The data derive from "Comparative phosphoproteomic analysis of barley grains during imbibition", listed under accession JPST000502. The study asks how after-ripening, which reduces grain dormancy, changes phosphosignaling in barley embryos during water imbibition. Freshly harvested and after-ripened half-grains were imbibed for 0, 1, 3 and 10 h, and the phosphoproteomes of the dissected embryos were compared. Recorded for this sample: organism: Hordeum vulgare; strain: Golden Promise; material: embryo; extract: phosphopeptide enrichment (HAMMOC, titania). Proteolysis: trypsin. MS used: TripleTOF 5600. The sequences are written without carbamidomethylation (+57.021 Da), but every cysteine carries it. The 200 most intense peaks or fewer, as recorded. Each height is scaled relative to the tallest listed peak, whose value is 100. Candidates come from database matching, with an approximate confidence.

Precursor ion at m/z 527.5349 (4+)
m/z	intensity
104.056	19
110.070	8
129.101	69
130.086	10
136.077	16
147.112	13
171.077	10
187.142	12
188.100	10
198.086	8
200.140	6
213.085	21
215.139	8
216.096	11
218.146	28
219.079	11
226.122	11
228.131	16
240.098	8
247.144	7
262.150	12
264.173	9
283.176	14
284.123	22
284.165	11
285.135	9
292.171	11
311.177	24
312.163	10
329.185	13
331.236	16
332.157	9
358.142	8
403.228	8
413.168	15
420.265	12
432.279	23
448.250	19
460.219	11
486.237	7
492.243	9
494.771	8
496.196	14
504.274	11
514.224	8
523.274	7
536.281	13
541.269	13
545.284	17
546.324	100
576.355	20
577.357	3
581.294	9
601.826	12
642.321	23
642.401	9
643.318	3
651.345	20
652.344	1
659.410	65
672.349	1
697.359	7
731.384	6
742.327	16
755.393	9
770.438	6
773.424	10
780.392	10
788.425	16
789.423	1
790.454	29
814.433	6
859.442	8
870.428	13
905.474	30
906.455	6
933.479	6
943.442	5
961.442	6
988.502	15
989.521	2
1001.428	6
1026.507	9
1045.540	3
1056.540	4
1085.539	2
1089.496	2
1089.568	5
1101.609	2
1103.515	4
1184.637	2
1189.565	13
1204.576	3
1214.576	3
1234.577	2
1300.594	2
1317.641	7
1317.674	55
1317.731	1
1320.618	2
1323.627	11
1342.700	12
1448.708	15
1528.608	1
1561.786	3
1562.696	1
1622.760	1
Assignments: y1-H2O 129.101, y1-NH3 130.086, Imm-Y 136.077, y1 147.112, internal TL-CO 187.142, internal NT-H2O 198.086, y2-H2O 200.140, internal PD 213.085, internal TL 215.139, internal NT 216.096, y2 218.146, a2 264.173, internal PDA 284.123, b2 292.171, y3 331.236, b3-NH3 332.157, internal PDAE 413.168, y4 432.279, b4 448.250, internal MLNT 460.219, b9-NH3²⁺ 486.237, parent-NH3⁴⁺ 523.274, b10-H2O²⁺ 536.281, b10²⁺ 545.284, y5 546.324, b5 576.355, b5 iso1 577.357, b11²⁺ 601.826, y12-H2O²⁺ 651.345, y6 659.410, y7-NH3 773.424, b7 788.425, b7 iso1 789.423, y7 790.454, y8 905.474, b9 988.502, b10 1089.568, y10-H2O 1101.609, b11-H2O 1184.637, b12 1317.674, b13 1448.708, b14 1561.786
Call: KYGVKPDAETLDMLNTIAK
Confidence in the match: near certain
Runners-up: nothing close
Chemical formula: C93H155N23O30S
Calculated mass: 2106.1031 Da
Error: +3.5 ppm
Backbone bonds with an ion: 14 of 18
Residues the ladder does not order: K1-Y2, G3-V4, P6-D7, A8-E9